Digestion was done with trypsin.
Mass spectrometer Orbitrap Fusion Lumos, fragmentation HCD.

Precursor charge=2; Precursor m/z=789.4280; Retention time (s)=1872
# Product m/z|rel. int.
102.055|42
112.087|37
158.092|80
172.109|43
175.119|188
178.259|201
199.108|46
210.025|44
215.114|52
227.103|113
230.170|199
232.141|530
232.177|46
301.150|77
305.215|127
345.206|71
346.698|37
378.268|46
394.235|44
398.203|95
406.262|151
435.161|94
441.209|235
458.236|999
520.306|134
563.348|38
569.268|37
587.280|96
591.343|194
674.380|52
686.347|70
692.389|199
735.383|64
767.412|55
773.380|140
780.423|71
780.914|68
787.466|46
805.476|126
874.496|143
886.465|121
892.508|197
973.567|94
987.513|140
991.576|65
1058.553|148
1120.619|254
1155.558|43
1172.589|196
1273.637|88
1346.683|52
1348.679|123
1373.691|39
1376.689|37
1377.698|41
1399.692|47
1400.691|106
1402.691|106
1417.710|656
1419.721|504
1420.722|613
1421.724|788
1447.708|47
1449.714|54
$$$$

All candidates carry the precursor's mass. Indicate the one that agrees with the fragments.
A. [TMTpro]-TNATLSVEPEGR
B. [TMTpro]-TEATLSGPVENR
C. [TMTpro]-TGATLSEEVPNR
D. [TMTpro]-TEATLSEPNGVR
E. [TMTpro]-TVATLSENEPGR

It is A, [TMTpro]-TNATLSVEPEGR.

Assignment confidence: very strong
Peak labels:
102.055 immonium E
112.087 immonium R-NH3
158.092 y1-NH3
175.119 y1
199.108 internal EP-CO
215.114 y2-NH3
227.103 internal EP
232.141 y2
305.215 whole tag
378.268 a1
406.262 b1
441.209 y4-NH3
458.236 y4
520.306 b2
563.348 a3
569.268 y5-H2O
587.280 y5
591.343 b3
674.380 b4-H2O
686.347 y6
692.389 b4
773.380 y7
780.423 prec-H2O 2+
780.914 prec-NH3 2+
787.466 b5-H2O
805.476 b5
874.496 b6-H2O
886.465 y8
892.508 b6
973.567 b7-H2O
987.513 y9
991.576 b7
1058.553 y10
1120.619 b8
1155.558 y11-NH3
1172.589 y11